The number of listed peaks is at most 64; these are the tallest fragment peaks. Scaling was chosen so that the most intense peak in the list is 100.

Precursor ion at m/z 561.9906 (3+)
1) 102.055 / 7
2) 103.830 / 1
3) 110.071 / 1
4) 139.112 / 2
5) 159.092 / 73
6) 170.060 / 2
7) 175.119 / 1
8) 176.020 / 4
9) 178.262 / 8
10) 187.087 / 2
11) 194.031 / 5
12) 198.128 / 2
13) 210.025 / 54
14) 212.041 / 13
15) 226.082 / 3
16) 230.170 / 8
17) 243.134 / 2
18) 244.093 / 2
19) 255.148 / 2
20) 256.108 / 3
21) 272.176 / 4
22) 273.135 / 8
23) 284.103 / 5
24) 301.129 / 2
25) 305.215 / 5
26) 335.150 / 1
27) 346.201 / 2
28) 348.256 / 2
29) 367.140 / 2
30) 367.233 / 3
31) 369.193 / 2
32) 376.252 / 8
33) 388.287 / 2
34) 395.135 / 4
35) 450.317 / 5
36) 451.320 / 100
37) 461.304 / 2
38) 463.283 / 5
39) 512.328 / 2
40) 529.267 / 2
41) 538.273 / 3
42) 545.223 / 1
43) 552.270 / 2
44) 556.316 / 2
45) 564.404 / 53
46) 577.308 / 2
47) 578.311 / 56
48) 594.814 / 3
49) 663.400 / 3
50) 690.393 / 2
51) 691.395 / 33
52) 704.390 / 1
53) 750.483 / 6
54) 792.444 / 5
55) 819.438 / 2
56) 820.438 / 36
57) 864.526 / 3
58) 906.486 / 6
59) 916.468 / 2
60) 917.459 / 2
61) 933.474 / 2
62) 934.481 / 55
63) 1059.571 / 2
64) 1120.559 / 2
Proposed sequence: (+304.21)-ASDLENWIK(+304.21)
Confidence in the match: very high, 99%
Also possible: none
PTMs: a TMTpro tag on the N-terminus and a TMTpro tag on K9
Elemental formula: C64[13C]14H124N14[15N]4O22
Error: +0.7 ppm
Cleavages seen: 8 of 8
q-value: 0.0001
Protein: Spectrin alpha chain, erythrocytic 1 (Spta1, P08032)
Position in protein: 1296-1304
Species: Mus musculus
Precursor neutral mass: 1682.950 Da
Order not shown by the fragments: none
Annotated peaks: y1 (451.320), y2 (564.404), y3 (750.483), y4 (864.526), b1 (376.252), b2 (463.283), b3 (578.311), b4 (691.395), b5 (820.438), b6 (934.481), b7 (1120.559), y3-NH3 2+ (367.233), b6-H2O (916.468), b6-NH3 (917.459), a1 (348.256), a4 (663.400), a5 (792.444), a6 (906.486), prec-NH3 3+ (556.316), internal-EN-H2O (226.082), internal-LE (243.134), internal-EN (244.093), internal-NW-CO (273.135), internal-NW (301.129), E immonium (102.055), W immonium (159.092), tag ion (305.215)

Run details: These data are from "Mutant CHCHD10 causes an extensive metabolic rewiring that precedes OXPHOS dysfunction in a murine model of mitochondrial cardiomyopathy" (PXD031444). The analysed material came from Mus musculus. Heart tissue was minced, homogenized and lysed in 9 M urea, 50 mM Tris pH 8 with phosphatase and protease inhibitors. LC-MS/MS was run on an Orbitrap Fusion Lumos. Digestion protease: trypsin. Instrument used: Orbitrap Fusion Lumos. Fragmentation used: HCD.